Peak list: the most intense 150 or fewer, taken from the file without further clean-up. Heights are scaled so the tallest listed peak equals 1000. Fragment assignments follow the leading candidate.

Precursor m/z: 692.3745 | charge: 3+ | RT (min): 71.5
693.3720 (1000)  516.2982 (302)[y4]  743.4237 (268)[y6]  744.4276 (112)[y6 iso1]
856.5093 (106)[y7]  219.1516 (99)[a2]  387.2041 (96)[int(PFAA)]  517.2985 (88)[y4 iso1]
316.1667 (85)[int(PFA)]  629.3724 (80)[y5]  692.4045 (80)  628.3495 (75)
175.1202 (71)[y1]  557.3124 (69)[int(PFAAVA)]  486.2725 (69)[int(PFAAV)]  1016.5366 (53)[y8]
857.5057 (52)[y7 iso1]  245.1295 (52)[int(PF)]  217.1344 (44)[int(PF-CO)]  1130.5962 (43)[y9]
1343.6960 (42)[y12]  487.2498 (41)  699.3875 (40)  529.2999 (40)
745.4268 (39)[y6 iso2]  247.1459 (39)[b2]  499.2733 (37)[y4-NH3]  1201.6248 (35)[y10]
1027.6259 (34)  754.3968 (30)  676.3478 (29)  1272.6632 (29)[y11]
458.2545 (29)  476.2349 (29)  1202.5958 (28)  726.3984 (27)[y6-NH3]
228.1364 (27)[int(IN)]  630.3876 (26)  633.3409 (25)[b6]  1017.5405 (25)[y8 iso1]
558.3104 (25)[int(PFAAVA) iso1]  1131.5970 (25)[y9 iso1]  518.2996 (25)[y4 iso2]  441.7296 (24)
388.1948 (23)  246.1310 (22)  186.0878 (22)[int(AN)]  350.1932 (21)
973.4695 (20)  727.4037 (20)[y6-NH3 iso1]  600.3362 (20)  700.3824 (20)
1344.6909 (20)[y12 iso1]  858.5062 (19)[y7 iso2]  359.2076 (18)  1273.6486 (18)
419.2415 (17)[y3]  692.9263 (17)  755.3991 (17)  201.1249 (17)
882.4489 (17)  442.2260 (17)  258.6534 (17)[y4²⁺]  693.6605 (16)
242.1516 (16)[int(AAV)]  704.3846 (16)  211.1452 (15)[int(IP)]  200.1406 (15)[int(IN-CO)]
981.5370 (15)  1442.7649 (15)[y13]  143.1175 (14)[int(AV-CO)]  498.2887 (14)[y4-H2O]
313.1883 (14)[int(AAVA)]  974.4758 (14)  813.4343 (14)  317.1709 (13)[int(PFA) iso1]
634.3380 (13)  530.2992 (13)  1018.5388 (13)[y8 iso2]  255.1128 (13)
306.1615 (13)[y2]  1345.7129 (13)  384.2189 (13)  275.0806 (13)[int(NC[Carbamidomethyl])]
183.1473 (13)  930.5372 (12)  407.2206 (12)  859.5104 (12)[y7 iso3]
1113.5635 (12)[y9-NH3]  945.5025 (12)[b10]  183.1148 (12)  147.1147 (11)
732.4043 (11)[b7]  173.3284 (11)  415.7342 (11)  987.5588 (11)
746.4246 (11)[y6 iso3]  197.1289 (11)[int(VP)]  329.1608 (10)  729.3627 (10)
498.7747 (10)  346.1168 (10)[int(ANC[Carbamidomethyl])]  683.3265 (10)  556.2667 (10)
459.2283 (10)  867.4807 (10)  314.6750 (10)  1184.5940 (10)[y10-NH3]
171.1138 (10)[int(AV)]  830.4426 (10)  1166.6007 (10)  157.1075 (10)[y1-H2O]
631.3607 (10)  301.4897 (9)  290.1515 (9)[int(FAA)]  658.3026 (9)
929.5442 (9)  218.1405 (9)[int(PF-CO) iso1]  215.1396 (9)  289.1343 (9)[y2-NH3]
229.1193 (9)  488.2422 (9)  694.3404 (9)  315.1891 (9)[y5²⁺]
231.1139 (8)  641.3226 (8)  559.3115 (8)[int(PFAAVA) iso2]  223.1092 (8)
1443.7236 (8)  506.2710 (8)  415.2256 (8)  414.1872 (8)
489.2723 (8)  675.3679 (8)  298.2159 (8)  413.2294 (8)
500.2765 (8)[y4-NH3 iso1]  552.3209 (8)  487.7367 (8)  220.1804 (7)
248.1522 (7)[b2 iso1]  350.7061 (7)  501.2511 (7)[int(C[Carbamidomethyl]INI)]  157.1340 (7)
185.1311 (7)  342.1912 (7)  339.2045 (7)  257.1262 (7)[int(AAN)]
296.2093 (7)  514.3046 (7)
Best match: FVPFAAVAAANC[Carbamidomethyl]INIPLMR (confident)
Molecular formula: C95H151N25O23S2; Theoretical neutral mass: 2074.0856 Da; Mass error: +7.7 ppm; Intensity explained: 52%; Backbone bonds with an ion: 14 of 18; Neutral mass: 2074.102 Da; Order not shown by the fragments: F1-V2, P3-A6

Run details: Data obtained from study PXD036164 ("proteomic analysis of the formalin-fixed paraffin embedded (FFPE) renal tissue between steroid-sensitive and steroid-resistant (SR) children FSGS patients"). The origin of the sample is Homo sapiens. Recorded for this sample: material: kidney biopsy, formalin-fixed paraffin-embedded; clinical group: focal segmental glomerulosclerosis (children). Protease used: trypsin. Acquired on Q Exactive HF with HCD.